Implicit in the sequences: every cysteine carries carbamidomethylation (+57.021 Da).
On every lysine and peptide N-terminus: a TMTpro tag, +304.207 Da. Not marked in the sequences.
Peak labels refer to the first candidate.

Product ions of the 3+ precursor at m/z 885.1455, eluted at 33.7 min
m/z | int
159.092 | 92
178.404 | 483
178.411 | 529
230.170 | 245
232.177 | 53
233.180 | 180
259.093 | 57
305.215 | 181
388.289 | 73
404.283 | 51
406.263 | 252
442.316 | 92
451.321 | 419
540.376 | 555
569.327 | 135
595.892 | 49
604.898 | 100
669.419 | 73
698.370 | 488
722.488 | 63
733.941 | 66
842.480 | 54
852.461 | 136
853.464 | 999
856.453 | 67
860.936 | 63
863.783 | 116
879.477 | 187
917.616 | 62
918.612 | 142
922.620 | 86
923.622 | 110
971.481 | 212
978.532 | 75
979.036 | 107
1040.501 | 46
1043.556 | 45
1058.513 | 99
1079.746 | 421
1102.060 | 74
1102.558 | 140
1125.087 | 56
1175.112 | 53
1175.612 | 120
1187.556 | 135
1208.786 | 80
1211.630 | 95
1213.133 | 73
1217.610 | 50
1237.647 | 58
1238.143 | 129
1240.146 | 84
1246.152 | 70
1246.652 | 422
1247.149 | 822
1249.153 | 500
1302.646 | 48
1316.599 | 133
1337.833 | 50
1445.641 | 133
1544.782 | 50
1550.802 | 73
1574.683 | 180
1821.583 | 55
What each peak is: {"451.32": "y1", "442.32": "y2++", "1079.75": "y4", "540.38": "y4++", "1208.79": "y5", "604.90": "y5++", "1337.83": "y6", "669.42": "y6++", "733.94": "y7++", "978.53": "y11++", "406.26": "b1", "569.33": "b2", "698.37": "b3", "971.48": "b5", "1058.51": "b6", "1187.56": "b7", "1316.60": "b8", "1445.64": "b9", "1574.68": "b10", "1102.06": "b13++", "595.89": "y5-H2O++", "1040.50": "b6-H2O", "879.48": "precursor-NH3+++", "159.09": "imm. W", "305.22": "intact tag", "979.04": "y11++ 13C", "1102.56": "b13++ 13C"}
Possible sequences: {"TYEWSSEEEEPVKK": 0.99}
PTMs: only the fixed ones
Calculated monoisotopic mass: 2652.4104 Da
Precursor mass error: +1.6 ppm
Explained intensity: 42%
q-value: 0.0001
Protein match: Atlastin-1 (ATL1, Q8WXF7)
Protein positions: 18-31
Protein's organism: Homo sapiens

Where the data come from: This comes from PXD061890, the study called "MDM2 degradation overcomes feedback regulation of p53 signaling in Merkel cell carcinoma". Sample organism: Homo sapiens. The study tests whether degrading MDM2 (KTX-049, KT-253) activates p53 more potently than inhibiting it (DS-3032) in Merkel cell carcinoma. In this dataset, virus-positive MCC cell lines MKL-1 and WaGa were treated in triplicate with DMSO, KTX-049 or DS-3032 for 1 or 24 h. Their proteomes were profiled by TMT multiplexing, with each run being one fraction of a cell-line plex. Protein digestion was performed with trypsin. The instrument was Orbitrap Fusion Lumos, and the fragmentation method was HCD.